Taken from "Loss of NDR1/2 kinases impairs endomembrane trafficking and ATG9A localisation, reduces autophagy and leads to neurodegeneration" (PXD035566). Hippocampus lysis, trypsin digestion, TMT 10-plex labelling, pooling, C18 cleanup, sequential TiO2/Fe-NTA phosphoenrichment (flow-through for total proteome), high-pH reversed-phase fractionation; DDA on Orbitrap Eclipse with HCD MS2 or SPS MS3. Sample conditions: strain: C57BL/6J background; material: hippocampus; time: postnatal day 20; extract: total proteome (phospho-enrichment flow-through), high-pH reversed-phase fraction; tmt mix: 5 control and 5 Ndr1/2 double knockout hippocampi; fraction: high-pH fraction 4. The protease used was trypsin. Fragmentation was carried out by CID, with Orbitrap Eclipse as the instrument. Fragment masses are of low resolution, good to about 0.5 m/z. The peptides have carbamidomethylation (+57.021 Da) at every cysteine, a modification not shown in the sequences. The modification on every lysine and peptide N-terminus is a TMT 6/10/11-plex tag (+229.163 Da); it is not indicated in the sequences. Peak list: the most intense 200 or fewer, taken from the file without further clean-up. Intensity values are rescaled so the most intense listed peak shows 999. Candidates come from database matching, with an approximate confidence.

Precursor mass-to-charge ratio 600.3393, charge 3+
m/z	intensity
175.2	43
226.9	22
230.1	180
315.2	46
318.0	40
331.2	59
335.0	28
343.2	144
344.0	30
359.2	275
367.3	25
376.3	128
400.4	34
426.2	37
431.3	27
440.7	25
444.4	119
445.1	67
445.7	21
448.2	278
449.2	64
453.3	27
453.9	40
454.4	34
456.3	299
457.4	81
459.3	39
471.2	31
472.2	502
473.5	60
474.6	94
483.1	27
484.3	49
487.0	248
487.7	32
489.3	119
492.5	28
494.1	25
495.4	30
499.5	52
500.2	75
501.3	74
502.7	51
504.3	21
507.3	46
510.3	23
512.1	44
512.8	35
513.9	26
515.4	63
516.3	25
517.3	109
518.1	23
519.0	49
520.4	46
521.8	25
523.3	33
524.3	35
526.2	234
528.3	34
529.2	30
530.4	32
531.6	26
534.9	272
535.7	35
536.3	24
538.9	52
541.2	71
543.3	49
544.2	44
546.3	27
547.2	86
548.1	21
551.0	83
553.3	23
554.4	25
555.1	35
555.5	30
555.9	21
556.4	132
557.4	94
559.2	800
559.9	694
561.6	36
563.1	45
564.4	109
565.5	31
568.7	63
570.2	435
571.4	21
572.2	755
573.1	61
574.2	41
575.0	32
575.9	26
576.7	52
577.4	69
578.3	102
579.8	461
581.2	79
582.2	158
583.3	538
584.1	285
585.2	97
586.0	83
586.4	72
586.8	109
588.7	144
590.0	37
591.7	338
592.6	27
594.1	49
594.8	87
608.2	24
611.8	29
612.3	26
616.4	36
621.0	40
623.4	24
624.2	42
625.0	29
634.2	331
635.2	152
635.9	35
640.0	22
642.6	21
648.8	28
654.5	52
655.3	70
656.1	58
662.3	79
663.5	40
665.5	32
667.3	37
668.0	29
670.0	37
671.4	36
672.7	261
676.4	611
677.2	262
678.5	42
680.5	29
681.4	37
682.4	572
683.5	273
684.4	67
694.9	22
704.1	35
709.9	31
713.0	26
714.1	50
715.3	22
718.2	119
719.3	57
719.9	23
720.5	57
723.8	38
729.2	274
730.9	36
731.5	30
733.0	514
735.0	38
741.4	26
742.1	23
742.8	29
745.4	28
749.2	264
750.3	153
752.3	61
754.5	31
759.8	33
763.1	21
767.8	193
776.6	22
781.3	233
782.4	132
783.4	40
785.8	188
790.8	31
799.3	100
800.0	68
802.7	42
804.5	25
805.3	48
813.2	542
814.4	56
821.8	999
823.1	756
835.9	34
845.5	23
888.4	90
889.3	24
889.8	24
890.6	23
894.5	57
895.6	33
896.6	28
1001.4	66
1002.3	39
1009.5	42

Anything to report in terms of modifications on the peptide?
No, there is none to report.

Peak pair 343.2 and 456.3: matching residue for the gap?
The spacing of 113.1 matches leucine or isoleucine (L/I), whose residue mass is 113.1.

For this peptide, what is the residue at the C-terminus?
R, that is, arginine.

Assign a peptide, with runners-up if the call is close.
LLPEVLRDGELCR (confident, 99%)

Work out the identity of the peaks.
y3	448.2
y5	634.2
y6	749.2
y9++	559.2
b1	343.2
b2	456.3
b4	682.4
b6	894.5
b8++	583.3
b10++	676.4
b11++	733.0
b12++	813.2
y7-NH3	888.4
y7-H2O++	444.4
y3 M+1	449.2
b2 M+1	457.4
y5 M+1	635.2
b4 M+1	683.5
y6 M+1	750.3
y7-NH3 M+1	889.3
b6 M+1	895.6

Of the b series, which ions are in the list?
b1, b2, b4, b6, b8, b10, b11 and b12.

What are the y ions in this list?
y3, y5, y6 and y9.